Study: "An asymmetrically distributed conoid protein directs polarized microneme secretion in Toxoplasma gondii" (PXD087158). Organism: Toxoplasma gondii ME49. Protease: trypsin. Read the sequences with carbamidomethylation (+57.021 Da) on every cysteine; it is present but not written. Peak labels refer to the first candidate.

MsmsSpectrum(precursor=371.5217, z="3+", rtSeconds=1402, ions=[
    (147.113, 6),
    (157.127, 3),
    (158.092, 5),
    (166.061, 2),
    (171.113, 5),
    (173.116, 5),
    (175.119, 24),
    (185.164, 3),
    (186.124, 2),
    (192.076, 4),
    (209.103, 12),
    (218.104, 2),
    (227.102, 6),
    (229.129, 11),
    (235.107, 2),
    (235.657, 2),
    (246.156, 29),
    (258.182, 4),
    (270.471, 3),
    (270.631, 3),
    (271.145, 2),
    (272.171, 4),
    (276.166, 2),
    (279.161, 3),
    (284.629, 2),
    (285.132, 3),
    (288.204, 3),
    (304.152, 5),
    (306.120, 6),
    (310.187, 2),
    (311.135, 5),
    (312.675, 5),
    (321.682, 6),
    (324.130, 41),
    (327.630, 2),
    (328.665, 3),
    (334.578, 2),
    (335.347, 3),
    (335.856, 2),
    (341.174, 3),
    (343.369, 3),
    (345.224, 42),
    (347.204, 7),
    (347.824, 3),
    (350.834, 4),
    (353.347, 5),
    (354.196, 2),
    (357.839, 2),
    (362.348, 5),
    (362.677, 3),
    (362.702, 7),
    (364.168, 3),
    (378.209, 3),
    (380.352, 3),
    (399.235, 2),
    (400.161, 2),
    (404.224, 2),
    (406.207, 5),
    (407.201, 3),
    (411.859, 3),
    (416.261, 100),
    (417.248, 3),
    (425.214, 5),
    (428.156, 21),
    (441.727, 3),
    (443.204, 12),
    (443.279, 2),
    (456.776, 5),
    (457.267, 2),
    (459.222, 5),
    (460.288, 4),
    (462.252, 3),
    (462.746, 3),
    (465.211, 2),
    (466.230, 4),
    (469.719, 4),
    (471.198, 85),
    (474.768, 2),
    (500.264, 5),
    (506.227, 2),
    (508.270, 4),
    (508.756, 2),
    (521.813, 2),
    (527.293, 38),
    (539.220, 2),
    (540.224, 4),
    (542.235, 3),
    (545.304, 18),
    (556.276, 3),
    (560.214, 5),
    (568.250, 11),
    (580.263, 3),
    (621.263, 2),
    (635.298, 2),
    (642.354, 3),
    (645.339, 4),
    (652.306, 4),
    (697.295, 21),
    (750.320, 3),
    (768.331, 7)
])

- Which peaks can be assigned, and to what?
  175.119 → y1 +R
246.156 → y2 +A
345.224 → y3 +V
173.116 → y3(2+)
416.261 → y4 +A
545.304 → y5 +E
642.354 → y6 +P
321.682 → y6(2+)
209.103 → b2 +AH
324.130 → b3 +D
471.198 → b4 +F
568.250 → b5 +P
284.629 → b5(2+)
697.295 → b6 +E
768.331 → b7 +A
469.719 → b9(2+) +VA
158.092 → y1-NH3
229.129 → y2-NH3
399.235 → y4-NH3
527.293 → y5-H2O
312.675 → y6-H2O(2+)
306.120 → b3-H2O
750.320 → b7-H2O
443.204 → a4
171.113 → internal AV
227.102 → internal PE
400.161 → internal HDF

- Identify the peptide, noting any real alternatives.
  AHDFPEAVAR, 99%

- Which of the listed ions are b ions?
  b2, b3, b4, b5, b6, b7 and b9.